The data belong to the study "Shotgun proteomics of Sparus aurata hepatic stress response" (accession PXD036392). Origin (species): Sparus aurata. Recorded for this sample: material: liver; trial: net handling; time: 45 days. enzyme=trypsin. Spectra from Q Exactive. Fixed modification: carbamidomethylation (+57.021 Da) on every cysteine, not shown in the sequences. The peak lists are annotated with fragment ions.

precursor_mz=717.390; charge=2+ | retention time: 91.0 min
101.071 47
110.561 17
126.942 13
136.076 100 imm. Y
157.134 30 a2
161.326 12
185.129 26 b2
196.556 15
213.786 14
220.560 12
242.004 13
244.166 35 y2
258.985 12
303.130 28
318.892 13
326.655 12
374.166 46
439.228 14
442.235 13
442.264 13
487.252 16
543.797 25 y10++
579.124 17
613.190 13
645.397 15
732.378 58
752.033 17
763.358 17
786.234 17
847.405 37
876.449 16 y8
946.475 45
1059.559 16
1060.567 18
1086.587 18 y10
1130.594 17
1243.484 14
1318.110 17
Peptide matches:
* ALYPIIM[+15.9949]GSEVPK | 90%
Elemental formula: C66H108N14O19S; Theoretical neutral mass: 1432.7636 Da; Explained intensity: 29%; Source protein: glutathione transferase (gstt1a, A0A671X715); Taxon: Sparus aurata; Measured neutral mass: 1432.765 Da
Likely co-fragmented peptide: SSQAIVDGAMNALR/2 at m/z 716.86, with b3 303.130, b4 374.166, b5 487.252, y7 732.378, y8 847.405, y9 946.475, y10 1059.559, y11 1130.594